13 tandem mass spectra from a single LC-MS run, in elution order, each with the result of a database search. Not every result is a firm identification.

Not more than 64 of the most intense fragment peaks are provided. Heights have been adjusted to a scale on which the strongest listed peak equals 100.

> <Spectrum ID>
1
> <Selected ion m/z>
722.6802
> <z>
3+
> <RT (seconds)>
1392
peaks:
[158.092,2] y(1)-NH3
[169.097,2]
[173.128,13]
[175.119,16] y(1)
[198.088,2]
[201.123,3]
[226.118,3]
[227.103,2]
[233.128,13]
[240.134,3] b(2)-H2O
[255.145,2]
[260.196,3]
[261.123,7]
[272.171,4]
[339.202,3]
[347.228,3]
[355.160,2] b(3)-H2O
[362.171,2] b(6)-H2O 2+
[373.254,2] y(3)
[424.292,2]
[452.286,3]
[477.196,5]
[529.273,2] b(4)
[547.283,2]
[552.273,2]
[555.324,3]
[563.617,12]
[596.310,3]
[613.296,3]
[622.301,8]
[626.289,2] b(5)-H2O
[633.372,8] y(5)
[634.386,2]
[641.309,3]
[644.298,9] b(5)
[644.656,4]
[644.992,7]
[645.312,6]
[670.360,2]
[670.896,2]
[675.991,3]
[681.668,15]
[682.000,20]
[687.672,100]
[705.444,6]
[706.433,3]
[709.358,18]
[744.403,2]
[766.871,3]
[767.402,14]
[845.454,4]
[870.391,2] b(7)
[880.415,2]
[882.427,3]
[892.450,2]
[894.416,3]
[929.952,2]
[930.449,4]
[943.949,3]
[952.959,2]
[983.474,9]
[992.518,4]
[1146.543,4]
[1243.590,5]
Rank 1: EKDRDPEAQFEM(+57.02)PYVVR - speculative, 35%

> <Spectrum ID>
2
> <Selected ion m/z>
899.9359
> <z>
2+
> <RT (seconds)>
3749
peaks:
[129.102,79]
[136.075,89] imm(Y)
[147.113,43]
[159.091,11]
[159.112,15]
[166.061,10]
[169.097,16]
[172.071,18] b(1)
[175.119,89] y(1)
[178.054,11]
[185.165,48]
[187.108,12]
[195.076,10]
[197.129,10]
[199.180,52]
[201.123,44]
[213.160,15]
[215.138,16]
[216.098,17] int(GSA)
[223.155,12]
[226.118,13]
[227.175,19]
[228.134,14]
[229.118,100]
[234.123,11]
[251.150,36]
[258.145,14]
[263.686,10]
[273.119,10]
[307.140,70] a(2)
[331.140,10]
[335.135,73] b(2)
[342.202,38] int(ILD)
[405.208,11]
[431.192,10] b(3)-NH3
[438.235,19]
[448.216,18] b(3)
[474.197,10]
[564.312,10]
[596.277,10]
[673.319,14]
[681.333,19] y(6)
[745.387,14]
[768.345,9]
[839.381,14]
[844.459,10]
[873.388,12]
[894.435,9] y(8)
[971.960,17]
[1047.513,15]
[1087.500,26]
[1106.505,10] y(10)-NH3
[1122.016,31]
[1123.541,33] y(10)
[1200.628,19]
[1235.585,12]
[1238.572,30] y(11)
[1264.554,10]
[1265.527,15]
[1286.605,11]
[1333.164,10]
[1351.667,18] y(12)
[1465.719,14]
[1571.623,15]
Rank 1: (+57.02)-NYILDQTNVYGSAQR - good, 85%
Mods: carbamidomethylation on the N-terminus
Precursor mass error: -4.1 ppm
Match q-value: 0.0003
From protein: Heterogeneous nuclear ribonucleoprotein U-like protein 1 (HNRNPUL1, Q9BUJ2)
Position in protein: 501-515

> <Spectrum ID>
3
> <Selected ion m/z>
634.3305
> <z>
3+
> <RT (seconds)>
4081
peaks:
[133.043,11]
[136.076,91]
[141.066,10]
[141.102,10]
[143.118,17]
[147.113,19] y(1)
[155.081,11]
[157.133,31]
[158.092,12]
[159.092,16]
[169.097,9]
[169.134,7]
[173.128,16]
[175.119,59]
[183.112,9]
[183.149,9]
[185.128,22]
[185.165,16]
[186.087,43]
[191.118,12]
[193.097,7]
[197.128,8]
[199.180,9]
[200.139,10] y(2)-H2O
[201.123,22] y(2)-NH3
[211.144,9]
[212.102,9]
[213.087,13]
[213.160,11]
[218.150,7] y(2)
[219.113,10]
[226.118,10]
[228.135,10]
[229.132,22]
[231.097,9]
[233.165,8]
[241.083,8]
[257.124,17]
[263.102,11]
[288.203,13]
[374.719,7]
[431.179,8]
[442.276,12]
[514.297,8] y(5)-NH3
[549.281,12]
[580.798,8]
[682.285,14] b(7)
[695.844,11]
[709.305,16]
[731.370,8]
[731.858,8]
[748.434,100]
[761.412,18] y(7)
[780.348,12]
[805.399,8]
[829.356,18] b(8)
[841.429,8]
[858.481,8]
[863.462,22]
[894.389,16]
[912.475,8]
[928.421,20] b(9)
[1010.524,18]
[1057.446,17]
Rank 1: (+57.02)-NSSHAGAFVIVTEEAIAK - speculative, 25%; or NSSH(+57.02)AGAFVIVTEEAIAK - speculative, 10%
The peaks do not settle the modification site.

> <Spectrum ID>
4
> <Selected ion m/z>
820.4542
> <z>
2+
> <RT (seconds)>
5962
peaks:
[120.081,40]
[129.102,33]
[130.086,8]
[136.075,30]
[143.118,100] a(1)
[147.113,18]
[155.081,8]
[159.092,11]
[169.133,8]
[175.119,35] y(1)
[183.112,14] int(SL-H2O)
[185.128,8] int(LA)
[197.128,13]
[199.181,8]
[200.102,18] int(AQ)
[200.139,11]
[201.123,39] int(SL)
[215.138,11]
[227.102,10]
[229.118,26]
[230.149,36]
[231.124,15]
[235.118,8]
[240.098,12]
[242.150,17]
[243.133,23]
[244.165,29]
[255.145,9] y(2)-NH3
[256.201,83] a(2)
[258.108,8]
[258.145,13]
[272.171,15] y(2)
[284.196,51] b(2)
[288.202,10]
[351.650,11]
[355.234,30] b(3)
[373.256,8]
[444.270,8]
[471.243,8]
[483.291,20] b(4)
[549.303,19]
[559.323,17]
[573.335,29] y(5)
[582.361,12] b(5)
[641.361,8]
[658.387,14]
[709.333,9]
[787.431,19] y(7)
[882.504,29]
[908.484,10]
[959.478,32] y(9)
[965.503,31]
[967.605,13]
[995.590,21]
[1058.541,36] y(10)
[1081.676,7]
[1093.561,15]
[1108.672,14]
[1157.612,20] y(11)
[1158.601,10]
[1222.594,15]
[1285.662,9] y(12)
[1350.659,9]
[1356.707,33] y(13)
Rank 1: (+57.02)-ILAQVVGDVDTSLPR - fair, 65%

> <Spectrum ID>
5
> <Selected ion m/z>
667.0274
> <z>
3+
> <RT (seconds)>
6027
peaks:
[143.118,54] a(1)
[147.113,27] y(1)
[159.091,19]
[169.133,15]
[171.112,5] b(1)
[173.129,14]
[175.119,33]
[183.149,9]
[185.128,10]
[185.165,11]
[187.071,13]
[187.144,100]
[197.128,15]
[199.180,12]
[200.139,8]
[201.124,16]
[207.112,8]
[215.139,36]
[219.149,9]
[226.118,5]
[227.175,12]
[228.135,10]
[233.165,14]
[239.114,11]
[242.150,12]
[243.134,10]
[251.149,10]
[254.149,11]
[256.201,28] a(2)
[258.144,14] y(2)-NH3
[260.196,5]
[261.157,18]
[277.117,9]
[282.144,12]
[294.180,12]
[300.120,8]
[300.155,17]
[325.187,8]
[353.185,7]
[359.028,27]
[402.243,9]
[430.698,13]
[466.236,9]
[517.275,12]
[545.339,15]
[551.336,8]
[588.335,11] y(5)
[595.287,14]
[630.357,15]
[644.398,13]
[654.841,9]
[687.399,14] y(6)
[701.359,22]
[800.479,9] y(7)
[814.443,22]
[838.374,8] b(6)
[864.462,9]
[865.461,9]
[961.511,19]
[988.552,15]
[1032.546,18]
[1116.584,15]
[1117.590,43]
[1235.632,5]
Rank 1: (+57.02)-LLC(+57.02)EHQFTIIVAELQK - speculative, 30%; or LLC(+57.02)EH(+57.02)QFTIIVAELQK - speculative, 10%
The peaks do not settle the modification site.

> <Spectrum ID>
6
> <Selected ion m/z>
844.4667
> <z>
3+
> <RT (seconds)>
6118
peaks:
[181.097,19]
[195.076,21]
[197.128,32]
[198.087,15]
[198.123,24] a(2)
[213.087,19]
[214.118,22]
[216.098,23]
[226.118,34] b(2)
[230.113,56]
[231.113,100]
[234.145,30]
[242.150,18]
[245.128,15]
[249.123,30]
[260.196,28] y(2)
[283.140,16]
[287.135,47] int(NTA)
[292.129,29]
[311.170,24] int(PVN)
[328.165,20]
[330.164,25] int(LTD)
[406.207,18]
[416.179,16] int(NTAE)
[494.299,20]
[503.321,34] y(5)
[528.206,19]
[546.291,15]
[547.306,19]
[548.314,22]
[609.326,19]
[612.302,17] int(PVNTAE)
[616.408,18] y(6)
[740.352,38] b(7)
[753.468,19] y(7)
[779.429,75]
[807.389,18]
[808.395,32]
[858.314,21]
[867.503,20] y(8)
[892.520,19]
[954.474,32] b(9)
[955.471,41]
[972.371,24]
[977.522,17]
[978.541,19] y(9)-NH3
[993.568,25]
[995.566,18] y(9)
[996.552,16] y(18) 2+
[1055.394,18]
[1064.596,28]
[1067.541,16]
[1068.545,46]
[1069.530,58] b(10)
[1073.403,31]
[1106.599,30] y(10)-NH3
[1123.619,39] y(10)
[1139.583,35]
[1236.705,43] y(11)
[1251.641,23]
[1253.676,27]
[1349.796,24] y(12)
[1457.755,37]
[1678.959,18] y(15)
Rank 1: (+57.02)-APVNTAELTDLLIQQNHIGSVIK - fair, 70%

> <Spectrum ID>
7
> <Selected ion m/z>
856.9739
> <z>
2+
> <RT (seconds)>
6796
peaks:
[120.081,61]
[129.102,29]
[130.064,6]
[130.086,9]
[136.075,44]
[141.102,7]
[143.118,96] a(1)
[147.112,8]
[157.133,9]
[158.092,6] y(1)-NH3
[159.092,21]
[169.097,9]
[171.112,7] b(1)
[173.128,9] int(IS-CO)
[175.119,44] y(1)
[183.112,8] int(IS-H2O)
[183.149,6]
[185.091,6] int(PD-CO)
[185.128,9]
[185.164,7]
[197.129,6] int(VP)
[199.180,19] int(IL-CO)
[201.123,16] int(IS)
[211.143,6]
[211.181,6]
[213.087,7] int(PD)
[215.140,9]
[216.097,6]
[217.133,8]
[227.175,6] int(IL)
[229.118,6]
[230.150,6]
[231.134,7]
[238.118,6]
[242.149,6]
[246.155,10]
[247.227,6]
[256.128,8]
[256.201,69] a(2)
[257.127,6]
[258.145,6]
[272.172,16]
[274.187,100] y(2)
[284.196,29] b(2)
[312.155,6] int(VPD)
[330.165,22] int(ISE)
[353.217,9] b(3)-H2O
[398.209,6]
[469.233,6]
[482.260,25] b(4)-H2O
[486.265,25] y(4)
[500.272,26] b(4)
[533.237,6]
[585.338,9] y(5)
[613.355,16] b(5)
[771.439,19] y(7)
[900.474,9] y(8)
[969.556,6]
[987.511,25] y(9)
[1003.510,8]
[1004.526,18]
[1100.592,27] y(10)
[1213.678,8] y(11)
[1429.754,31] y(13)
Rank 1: (+57.02)-LISEILSESVVPDVR - good, 85%
Mods: carbamidomethylation on the N-terminus
Precursor mass error: -1.4 ppm
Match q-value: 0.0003
From protein: SWI/SNF-related matrix-associated actin-dependent regulator of chromatin subfamily E member 1 (SMARCE1, Q969G3)
Position in protein: 202-216

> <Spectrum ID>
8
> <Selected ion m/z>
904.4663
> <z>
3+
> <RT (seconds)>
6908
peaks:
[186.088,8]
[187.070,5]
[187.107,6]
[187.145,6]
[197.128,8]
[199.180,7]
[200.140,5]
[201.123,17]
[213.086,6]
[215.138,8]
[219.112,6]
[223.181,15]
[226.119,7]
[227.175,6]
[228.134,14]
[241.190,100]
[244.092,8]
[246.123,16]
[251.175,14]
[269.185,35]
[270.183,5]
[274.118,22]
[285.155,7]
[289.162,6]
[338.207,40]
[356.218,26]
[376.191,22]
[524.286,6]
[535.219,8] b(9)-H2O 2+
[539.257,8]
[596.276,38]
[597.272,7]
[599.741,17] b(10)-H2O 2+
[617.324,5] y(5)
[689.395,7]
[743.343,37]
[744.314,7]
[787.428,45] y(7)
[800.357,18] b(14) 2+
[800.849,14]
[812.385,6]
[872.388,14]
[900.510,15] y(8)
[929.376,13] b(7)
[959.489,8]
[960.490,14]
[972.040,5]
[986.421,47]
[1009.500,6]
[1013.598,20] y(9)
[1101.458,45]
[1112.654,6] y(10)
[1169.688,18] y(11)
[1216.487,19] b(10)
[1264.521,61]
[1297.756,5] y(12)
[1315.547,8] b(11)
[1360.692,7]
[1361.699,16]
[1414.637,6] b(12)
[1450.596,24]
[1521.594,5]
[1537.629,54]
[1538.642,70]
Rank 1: (+57.02)-HYQEEGQGTEVVQGVLLGLVVEDR - speculative, 25%; or H(+57.02)YQEEGQGTEVVQGVLLGLVVEDR - speculative, 5%
The peaks do not settle the modification site.

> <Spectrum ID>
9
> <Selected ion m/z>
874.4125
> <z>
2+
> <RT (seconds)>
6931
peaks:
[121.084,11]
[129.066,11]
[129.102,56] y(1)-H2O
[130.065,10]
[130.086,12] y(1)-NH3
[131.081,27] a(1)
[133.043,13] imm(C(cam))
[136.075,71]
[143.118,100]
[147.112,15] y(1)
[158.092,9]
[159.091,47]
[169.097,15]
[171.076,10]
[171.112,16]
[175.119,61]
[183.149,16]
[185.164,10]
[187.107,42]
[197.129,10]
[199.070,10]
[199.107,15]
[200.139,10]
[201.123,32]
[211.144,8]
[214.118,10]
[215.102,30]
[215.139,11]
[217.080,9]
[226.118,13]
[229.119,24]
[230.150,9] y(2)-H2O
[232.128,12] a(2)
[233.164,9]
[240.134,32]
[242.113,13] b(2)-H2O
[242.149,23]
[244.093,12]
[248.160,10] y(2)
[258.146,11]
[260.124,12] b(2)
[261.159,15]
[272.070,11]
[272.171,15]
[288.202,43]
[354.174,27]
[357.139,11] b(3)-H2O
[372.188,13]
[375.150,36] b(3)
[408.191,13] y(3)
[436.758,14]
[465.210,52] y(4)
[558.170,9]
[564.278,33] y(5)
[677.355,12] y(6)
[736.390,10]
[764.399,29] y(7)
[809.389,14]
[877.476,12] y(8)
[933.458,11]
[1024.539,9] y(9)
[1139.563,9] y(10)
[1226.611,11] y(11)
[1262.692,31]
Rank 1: (+57.02)-TTDFSDFLSIVGC(+57.02)TK - fair, 75%

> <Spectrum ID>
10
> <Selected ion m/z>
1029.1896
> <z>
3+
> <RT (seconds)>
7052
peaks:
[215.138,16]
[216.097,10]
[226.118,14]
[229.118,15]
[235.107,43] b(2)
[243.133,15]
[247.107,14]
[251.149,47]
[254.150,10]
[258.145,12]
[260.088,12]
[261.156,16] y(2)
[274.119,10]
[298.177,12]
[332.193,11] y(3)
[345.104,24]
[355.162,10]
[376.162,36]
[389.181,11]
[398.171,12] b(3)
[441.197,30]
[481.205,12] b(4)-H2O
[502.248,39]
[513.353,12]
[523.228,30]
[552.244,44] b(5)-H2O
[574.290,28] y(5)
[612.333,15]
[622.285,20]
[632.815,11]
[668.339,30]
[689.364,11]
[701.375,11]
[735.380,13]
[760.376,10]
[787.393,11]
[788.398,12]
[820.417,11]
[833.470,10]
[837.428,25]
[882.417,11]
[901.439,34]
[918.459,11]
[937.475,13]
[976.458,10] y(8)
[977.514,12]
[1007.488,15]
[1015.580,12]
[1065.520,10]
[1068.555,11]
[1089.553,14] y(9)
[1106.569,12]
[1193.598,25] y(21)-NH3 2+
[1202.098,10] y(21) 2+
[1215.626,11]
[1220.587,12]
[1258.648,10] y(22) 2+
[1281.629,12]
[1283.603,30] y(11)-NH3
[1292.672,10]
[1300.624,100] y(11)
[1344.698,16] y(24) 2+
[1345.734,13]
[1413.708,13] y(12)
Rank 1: SFYTAIAQAFLSN(+0.98)EKLPNLEC(+57.02)IQNANK - fair, 65%; or SFYTAIAQ(+0.98)AFLSNEKLPNLEC(+57.02)IQNANK - speculative, 15%
The peaks do not settle the modification site.
From protein: E3 ubiquitin-protein ligase UBR5 (UBR5, O95071)
Position in protein: 2294-2320

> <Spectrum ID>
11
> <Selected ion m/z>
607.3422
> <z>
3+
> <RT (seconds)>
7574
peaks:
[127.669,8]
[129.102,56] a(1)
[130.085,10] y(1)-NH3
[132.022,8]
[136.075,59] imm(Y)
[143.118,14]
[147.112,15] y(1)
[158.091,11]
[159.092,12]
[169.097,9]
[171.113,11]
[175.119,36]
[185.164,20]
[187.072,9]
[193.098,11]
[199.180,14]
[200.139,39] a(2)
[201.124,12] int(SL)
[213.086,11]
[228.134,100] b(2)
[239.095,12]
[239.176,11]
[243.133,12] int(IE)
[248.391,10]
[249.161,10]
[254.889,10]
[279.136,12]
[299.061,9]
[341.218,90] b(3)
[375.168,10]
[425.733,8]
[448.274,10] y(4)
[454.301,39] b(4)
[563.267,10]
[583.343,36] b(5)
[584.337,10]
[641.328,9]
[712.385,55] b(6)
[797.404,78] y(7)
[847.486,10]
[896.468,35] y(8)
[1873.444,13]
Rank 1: (+57.02)-VAIIEELVVGYETSLK - fair, 75%

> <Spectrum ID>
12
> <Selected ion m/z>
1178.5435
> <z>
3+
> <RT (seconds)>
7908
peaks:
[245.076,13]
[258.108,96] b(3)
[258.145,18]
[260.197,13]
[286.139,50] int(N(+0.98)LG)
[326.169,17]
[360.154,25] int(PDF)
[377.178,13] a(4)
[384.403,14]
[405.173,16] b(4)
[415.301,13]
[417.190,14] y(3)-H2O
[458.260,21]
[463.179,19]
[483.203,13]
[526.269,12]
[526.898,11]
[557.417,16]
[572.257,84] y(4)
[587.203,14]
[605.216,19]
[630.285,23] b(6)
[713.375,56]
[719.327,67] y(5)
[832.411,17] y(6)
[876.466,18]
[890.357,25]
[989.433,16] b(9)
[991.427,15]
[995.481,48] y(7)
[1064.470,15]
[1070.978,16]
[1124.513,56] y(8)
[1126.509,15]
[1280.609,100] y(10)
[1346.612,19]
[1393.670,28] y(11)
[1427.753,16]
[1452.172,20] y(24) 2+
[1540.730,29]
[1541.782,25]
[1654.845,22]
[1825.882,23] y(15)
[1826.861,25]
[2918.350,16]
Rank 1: AGEFPQPDFPDDYN(+0.98)LGDIFLGVEYIFHQC(+57.02)K as its M+1 isotope - tentative, 60%; or AGEFPQPDFPDDYNLGDIFLGVEYIFHQC(+57.02)K as its M+2 isotope - speculative, 30%
Deamidation and a 13C precursor both add about 1 Da.
From protein: Endoribonuclease YbeY (YBEY, P58557)
Position in protein: 74-103

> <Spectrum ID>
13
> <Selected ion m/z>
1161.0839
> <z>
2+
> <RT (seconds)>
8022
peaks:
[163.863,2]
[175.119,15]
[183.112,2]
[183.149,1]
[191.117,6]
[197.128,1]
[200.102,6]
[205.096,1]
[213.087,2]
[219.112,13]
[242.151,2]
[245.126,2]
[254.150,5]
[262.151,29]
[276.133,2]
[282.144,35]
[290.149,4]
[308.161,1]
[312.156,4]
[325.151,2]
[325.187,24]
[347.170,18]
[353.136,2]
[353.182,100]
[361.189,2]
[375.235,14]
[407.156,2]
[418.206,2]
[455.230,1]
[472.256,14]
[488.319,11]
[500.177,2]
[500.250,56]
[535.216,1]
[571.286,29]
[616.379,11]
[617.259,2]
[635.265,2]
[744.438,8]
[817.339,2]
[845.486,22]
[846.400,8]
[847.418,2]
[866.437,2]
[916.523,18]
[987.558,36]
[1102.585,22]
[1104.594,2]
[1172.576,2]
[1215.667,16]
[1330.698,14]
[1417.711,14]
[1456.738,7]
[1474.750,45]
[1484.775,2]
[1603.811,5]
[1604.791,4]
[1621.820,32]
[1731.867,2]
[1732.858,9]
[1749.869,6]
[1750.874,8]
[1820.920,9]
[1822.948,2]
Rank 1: not identified

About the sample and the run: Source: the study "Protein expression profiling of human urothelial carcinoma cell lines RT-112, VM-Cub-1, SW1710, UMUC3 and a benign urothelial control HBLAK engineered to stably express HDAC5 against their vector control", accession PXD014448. Sample source (organism): Homo sapiens. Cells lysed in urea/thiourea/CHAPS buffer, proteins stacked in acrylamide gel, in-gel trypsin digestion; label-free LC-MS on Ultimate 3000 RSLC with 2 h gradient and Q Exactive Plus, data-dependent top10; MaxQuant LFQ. Recorded for this sample: strain: UM-UC-3; material: cultured cells; genotype: HDAC5 overexpression (lentiviral); health: urothelial carcinoma; medium: DMEM GlutaMAX with 10% fetal calf serum. Protease for the digest: trypsin. The method of fragmentation was HCD.